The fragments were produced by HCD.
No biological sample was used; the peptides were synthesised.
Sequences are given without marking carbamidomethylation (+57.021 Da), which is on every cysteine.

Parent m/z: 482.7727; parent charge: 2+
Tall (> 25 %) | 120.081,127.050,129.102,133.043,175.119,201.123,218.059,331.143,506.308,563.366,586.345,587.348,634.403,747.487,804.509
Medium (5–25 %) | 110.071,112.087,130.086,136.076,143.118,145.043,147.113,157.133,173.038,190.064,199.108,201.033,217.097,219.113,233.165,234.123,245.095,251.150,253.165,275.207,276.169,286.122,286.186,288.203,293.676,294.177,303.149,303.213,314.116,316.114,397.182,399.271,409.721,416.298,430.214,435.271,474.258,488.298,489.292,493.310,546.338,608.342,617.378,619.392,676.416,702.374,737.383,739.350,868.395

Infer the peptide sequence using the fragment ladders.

The precursor sits at m/z 482.7727 with charge 2+, so the neutral mass is 963.531 Da.

y series, C-terminal residue first, counted from water plus a proton (19.018):
y1 147.113: +128.095 = K
y2 303.213: +156.100 = R
y3 416.298: +113.085 = L/I
y4 563.366: +147.068 = F
y5 634.403: +71.037 = A
y6 747.487: +113.084 = L/I
y7 804.509: +57.022 = G
The gap from the last y ion to the whole peptide (MH+) is 160.03, which corresponds to C(+57.02)

b series, reading in from the N-terminus, initial value a proton (1.007):
b2 218.059: +217.052 = a gap, perhaps C(+57.02) + G
b3 331.143: +113.084 = L/I

Answer: the peptide is CGLAFIRK, with calculated mass 963.532 Da. The mass differences alone cannot distinguish L from I.

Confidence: confident
Peaks accounted for: 112.087 is immonium R-NH3 | 120.081 is immonium F | 129.102 is y1-H2O | 130.086 is y1-NH3 | 133.043 is a1 | 147.113 is y1 | 190.064 is a2 | 218.059 is b2 | 219.113 is internal-AF | 286.186 is y2-NH3 | 303.149 is a3 | 303.213 is y2 | 331.143 is b3 | 399.271 is y3-NH3 | 409.721 is b7++ | 416.298 is y3 | 474.258 is precursor-NH3++ | 488.298 is internal-AFIR | 546.338 is y4-NH3 | 563.366 is y4 | 617.378 is y5-NH3 | 634.403 is y5 | 747.487 is y6 | 804.509 is y7